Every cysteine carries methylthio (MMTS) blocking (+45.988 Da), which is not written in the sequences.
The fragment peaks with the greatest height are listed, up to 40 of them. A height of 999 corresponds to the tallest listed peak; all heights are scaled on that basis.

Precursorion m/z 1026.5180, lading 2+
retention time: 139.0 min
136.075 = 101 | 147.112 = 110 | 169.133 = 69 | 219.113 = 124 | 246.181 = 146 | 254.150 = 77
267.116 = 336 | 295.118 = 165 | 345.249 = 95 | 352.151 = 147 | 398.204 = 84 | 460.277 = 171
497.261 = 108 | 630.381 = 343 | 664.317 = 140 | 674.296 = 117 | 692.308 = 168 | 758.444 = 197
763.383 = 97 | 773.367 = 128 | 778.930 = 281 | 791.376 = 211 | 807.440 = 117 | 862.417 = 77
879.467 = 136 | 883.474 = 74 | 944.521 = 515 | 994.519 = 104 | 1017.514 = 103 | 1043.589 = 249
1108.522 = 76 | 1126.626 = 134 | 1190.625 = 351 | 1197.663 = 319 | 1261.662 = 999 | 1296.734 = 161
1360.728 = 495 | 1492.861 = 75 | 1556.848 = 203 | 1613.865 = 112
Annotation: imm Y 136.075; y1+ 147.112; y2+ 246.181; GPV internal 254.150; a2+ 267.116; y3+ 345.249; y4+ 460.277; y6+ 630.381; a7+ 664.317; b7-H2O+ 674.296; b7+ 692.308; y7+ 758.444; a8+ 763.383; b8-H2O+ 773.367; y14++ 778.930; b8+ 791.376; y15++ 807.440; b9+ 862.417; y17++ 879.467; y8+ 944.521; precursor-CH4SO++ 994.519; precursor-H2O++ 1017.514; y9+ 1043.589; b11+ 1108.522; y10-CH4SO+ 1126.626; y10+ 1190.625; y11-CH4SO+ 1197.663; y11+ 1261.662; y12-CH4SO+ 1296.734; y12+ 1360.728; y14-CH4SO+ 1492.861; y14+ 1556.848; y15+ 1613.865
Rank 1: YMGSGPVVAM[+15.9949]VWQGLDVVK (confidence 99%)
Mods: oxidation on M10
Molecular formula: C93H146N22O26S2
Calculated mass: 2051.0220 Da
Cleavages seen: 14 of 18
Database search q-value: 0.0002
From protein: Nucleoside diphosphate kinase (HPBE_LOCUS6223, A0A183FHH5)
Location: 96-114

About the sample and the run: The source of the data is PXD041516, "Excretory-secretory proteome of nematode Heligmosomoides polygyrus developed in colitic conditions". The sample analysed here came from Heligmosomoides polygyrus bakeri. Recorded for this sample: material: excretory-secretory products; time: L4 stage (6 days post infection). Digestion enzyme: trypsin. Spectrometer: LTQ Orbitrap Elite.